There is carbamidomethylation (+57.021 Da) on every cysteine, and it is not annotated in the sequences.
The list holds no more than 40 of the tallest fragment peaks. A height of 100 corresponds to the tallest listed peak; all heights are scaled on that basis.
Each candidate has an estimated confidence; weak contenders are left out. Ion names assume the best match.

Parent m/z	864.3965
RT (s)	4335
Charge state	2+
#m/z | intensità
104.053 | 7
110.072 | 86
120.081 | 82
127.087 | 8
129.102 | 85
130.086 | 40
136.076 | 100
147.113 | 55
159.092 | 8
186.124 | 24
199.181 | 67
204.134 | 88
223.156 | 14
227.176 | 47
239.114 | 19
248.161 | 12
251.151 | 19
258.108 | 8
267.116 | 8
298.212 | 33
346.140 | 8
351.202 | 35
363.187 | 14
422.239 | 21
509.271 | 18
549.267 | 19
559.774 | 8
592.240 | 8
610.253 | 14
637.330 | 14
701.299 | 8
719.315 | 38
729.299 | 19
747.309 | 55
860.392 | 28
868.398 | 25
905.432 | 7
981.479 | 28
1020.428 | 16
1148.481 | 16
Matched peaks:
147.113 y1 +K
204.134 y2 +G
351.202 y3 +F
422.239 y4 +A
509.271 y5 +S
637.330 y7 +GA
868.398 y9 +CA
981.479 y10 +I
559.774 y11++ +H
346.140 b3 +[Gln->pyro-Glu]-QFS
610.253 b5 +YT
747.309 b6 +H
860.392 b7 +I
1020.428 b8 +C
1148.481 b10 +AG
129.102 y1-H2O
130.086 y1-NH3
186.124 y2-H2O
592.240 b5-H2O
729.299 b6-H2O
719.315 a6
223.156 HI-CO internal
239.114 TH internal
251.151 HI internal
110.072 immonium H
120.081 immonium F
136.076 immonium Y
Candidate: [Gln->pyro-Glu]-QFSYTHICAGASAFGK
Assignment confidence: 99%
Mods: cyclisation to pyroglutamate on the N-terminus; Chemical formula: C78H110N20O23S; Monoisotopic mass: 1726.7773 Da; Precursor error: +0.6 ppm; Intensity explained: 80%; Cleavages seen: 12 of 15; Protein match: Electron transfer flavoprotein subunit alpha, mitochondrial (Etfa, Q99LC5); Residues: 102-117; Observed mass: 1726.778 Da

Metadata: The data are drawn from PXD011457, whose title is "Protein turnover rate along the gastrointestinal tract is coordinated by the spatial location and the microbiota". Organism: Mus musculus. Digestion was done with trypsin. Ion dissociation was performed by HCD.